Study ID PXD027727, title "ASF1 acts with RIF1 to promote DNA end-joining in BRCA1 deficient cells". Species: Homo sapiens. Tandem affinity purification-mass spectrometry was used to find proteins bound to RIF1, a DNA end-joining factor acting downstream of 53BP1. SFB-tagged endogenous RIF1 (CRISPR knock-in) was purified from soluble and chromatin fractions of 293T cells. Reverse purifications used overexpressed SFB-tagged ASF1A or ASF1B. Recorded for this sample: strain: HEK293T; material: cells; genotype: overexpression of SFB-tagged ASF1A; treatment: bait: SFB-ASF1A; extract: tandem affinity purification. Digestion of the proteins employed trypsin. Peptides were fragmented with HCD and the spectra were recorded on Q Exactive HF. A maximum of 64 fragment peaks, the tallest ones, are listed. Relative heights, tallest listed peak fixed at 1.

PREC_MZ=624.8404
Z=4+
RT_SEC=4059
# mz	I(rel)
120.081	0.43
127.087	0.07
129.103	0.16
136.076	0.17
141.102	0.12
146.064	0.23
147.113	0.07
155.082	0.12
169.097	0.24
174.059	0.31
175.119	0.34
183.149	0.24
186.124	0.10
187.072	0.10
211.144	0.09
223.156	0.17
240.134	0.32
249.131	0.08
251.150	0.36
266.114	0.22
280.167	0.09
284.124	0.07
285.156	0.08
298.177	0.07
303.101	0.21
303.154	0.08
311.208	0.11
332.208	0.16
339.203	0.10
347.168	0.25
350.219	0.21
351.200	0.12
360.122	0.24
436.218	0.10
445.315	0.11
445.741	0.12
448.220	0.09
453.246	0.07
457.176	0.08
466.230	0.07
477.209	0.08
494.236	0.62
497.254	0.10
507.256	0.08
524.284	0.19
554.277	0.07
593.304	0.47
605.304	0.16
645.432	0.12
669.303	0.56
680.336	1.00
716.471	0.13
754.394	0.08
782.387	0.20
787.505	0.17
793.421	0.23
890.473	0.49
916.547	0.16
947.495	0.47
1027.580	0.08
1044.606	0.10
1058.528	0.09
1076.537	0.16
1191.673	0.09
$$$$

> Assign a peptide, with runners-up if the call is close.
HLVM[Oxidation]GDIPAAVNAFQEAASLLGKK
Match probability: 0.99

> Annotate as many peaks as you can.
669.303  b6
120.081  imm. F
251.150  b2
240.134  internal-PAA
350.219  b3
782.387  b7
524.284  internal-PAAVNA
787.505  y8
223.156  a2
332.208  b3-18
129.103  y1-18
605.304  b6-64
916.547  y9
716.471  y7
645.432  y6
445.315  y4
497.254  b4
339.203  internal-PAAV
1044.606  y10
1191.673  y11
285.156  internal-AVN
1027.580  y10-17
249.131  b4(2+)
754.394  a7
554.277  b5
147.113  y1
453.246  internal-PAAVN

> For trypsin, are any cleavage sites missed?
The enzyme failed to cut after K23, giving a count of 1.

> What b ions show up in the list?
b2, b3, b4, b5, b6 and b7.

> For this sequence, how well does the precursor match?
The m/z calculates to 624.8374, so the error is +4.7 ppm.

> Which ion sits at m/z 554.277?
The peak at m/z 554.277 is b5: the first 5 residues (HLVMG), charge 1+.